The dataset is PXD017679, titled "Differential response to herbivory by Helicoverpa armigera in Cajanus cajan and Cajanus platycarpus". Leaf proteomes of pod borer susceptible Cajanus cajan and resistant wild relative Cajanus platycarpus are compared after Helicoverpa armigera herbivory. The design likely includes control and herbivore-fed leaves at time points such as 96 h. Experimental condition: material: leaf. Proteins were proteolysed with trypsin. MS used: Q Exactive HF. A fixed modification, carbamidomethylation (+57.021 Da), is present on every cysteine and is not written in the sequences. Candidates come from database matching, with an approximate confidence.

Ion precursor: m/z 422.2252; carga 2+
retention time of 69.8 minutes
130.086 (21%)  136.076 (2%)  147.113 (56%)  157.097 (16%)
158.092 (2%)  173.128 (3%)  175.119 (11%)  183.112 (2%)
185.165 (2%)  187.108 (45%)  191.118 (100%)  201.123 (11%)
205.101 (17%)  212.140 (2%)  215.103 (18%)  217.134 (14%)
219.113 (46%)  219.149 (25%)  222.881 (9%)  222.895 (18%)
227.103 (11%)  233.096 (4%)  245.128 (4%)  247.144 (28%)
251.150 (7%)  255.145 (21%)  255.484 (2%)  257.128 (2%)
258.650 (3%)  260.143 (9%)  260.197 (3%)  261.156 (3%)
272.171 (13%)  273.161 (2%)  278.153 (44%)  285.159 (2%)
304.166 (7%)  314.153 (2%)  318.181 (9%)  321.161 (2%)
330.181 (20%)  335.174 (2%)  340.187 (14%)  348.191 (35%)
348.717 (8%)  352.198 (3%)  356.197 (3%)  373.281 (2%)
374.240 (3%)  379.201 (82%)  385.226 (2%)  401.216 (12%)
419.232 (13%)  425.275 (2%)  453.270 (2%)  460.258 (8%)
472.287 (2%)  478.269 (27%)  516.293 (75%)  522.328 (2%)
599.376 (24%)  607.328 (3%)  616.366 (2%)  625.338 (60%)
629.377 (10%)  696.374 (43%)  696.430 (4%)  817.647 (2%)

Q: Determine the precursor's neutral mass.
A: 842.436 Da, i.e. (m/z − 1.00728) × 2.

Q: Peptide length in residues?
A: It contains 7 residues.

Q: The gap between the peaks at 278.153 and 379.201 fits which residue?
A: Observed 101.048, residue mass 101.048, matched to threonine (T).

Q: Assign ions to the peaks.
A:
- 191.118: a2
- 379.201: y3
- 625.338: y5
- 147.113: y1
- 219.113: b2
- 278.153: y2
- 696.374: y6
- 348.191: internal FVT
- 247.144: internal FV
- 478.269: y4
- 219.149: internal FV-28
- 130.086: y1-17
- 330.181: internal FVT-18
- 205.101: internal TM-28
- 201.123: internal VT
- 260.143: y2-18
- 318.181: internal AFV
- 460.258: y4-18
- 304.166: y5-18^2
- 233.096: internal TM
- 173.128: internal VT-28
- 607.328: y5-18
- 183.112: internal VT-18

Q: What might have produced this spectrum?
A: FAFVTMK
Chance of being right: 0.99
Lower-ranked matches: none in contention

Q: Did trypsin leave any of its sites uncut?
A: None present.

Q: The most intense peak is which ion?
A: mz=191.118; ion=a2; description=the first 2 residues (FA), charge 1+, minus CO

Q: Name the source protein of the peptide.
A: Small ribosomal subunit protein cS22 (KK1_040992, A0A151R5F2), residues 71 to 77.